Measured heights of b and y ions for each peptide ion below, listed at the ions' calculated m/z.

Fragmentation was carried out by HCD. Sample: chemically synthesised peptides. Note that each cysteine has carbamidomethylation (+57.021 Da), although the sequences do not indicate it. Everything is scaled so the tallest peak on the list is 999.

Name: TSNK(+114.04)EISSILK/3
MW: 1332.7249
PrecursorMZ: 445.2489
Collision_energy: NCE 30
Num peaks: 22
147.113 280 y1
187.144 60 y3^2
189.087 180 b2
260.197 350 y2
273.138 40 b4^2
274.176 30 y5^2
303.130 30 b3
330.718 10 y6^2
337.659 60 b5^2
373.281 80 y3
395.239 10 y7^2
460.313 240 y4
516.308 50 y8^2
545.268 100 b4
547.345 999 y5
573.330 20 y9^2
616.846 30 y10^2
660.429 330 y6
674.310 260 b5
787.394 20 b6
789.472 190 y7
1031.609 20 y8

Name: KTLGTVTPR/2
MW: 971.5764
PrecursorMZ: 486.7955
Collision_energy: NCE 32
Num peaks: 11
175.119 140 y1
230.150 110 b2
272.172 90 y2
343.234 40 b3
373.219 70 y3
472.288 120 y4
573.336 150 y5
630.357 729 y6
701.419 20 b7
743.441 999 y7
844.489 959 y8

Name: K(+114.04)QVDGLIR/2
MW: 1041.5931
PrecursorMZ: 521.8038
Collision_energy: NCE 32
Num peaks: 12
175.119 120 y1
288.203 50 y2
371.204 120 b2
401.287 20 y3
458.309 330 y4
470.272 100 b3
573.336 420 y5
585.299 40 b4
672.404 999 y6
755.405 30 b6
800.462 400 y7
868.489 20 b7

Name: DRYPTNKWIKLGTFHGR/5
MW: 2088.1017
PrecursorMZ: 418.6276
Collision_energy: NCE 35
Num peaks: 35
175.119 120 y1
185.103 290 y3^2
232.140 490 y2
258.638 180 y4^2
263.145 20 y7^3
272.135 709 b2
305.843 20 y8^3
309.161 150 y5^2
317.153 20 b5^2
337.672 420 y6^2
369.199 500 y3
394.214 260 y7^2
405.565 20 y10^3
435.199 999 b3
448.263 60 y11^3
458.262 210 y8^2
486.277 70 y12^3
514.804 70 y9^2
516.268 270 y4
519.960 30 y13^3
525.288 10 b13^3
531.262 90 b8^2
574.310 20 b14^3
587.804 30 b9^2
607.843 110 y10^2
617.315 100 y5
633.299 70 b5
671.891 30 y11^2
674.337 450 y6
747.342 50 b6
779.436 10 y13^2
787.421 220 y7
875.437 50 b7
915.516 70 y8
1028.600 20 y9

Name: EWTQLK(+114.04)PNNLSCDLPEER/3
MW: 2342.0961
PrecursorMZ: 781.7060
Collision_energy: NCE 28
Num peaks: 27
175.119 70 y1
265.632 40 y4^2
304.162 100 y2
316.129 150 b2
417.177 40 b3
433.204 40 y3
459.703 50 y7^2
530.257 639 y4
545.235 50 b4
613.302 30 b9^2
643.341 350 y5
658.320 100 b5
669.844 10 b10^2
722.330 569 y12^2
758.368 230 y6
843.399 539 y13^2
899.941 110 y14^2
900.457 200 b6
918.399 410 y7
955.957 50 b15^2
963.971 40 y15^2
1005.431 999 y8
1014.494 170 y16^2
1118.515 120 y9
1232.558 70 y10
1346.600 40 y11
1443.653 420 y12

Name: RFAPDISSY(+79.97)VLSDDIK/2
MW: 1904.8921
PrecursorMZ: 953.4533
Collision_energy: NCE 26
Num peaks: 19
147.113 390 y1
260.197 999 y2
304.177 160 b2
375.224 849 y3
490.251 170 y4
577.283 230 y5
587.294 609 b5
608.774 210 b10^2
665.316 170 b11^2
690.367 150 y6
700.378 390 b6
823.859 210 b14^2
1117.471 190 b9
1206.529 220 y10
1216.540 410 b10
1319.613 689 y11
1329.624 430 b11
1531.693 689 y13
1646.710 969 b14

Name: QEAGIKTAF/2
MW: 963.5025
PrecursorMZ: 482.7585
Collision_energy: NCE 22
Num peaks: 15
166.086 829 y1
237.123 160 y2
258.108 320 b2
329.146 100 b3
338.171 60 y3
354.208 180 y7^2
400.219 130 b8^2
466.266 999 y4
499.251 50 b5
579.350 130 y5
636.372 430 y6
707.409 759 y7
728.394 30 b7
799.431 120 b8
836.451 70 y8

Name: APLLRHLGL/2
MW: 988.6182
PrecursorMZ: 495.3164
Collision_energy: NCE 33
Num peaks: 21
132.102 120 y1
169.097 270 b2
189.123 110 y2
282.181 80 b3
302.207 50 y3
344.716 130 b6^2
354.729 20 y6^2
395.265 30 b4
401.258 110 b7^2
411.271 80 y7^2
429.769 110 b8^2
439.266 100 y4
459.798 999 y8^2
551.366 130 b5
595.367 270 y5
688.425 350 b6
708.452 649 y6
801.509 30 b7
821.536 809 y7
858.531 20 b8
918.588 200 y8

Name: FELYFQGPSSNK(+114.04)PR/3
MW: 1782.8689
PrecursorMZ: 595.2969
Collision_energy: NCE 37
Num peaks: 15
175.119 90 y1
272.172 320 y2
277.118 619 b2
390.202 170 b3
450.238 120 y7^2
478.749 50 y8^2
514.310 120 y3
553.266 70 b4
628.353 190 y4
715.385 300 y5
802.417 370 y6
899.469 529 y7
956.491 999 y8
1084.549 190 y9
1231.618 70 y10

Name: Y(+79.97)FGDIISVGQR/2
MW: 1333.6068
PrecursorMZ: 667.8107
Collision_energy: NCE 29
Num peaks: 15
175.119 60 y1
303.178 30 y2
360.199 430 y3
391.105 320 b2
448.127 70 b3
459.267 150 y4
546.299 989 y5
563.154 310 b4
659.383 809 y6
676.238 200 b5
772.468 370 y7
789.322 70 b6
887.495 170 y8
944.516 999 y9
1091.584 30 y10

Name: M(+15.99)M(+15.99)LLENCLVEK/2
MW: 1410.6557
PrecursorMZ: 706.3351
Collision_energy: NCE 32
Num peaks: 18
147.113 200 y1
276.155 340 y2
295.078 999 b2
375.224 290 y3
408.162 509 b3
488.308 130 y4
521.246 130 b4
632.817 30 y10^2
648.339 150 y5
650.289 60 b5
762.381 350 y6
764.332 40 b6
891.424 619 y7
924.362 60 b7
1004.508 719 y8
1037.446 20 b8
1117.592 490 y9
1264.628 30 y10